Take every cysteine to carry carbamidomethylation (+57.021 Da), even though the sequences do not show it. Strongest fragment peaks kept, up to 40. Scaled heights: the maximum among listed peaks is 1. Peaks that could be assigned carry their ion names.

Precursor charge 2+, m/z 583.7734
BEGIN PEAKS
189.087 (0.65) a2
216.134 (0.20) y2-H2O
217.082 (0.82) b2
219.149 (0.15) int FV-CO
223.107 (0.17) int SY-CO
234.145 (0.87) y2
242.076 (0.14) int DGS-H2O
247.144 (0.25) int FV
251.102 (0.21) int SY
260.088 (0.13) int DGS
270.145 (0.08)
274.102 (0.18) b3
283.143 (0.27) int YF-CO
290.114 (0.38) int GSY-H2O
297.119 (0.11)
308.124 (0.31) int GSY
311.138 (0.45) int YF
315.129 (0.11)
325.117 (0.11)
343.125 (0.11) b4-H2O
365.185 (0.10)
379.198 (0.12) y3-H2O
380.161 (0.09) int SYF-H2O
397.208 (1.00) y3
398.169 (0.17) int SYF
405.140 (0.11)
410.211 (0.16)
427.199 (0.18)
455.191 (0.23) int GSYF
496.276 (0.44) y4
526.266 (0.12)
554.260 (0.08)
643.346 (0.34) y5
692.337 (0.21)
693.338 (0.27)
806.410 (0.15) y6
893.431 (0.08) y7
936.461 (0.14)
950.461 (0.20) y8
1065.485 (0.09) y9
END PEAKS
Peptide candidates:
  TDGSYFVYSK (very high)
PTMs: none | Bond coverage: 8 of 9 | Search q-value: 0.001 | Specificity: one end was not made by the enzyme | Order not fixed by the main ion series: S9-K10

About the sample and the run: The peptides come from proteins digested with trypsin. Data were collected with HCD fragmentation on Q Exactive.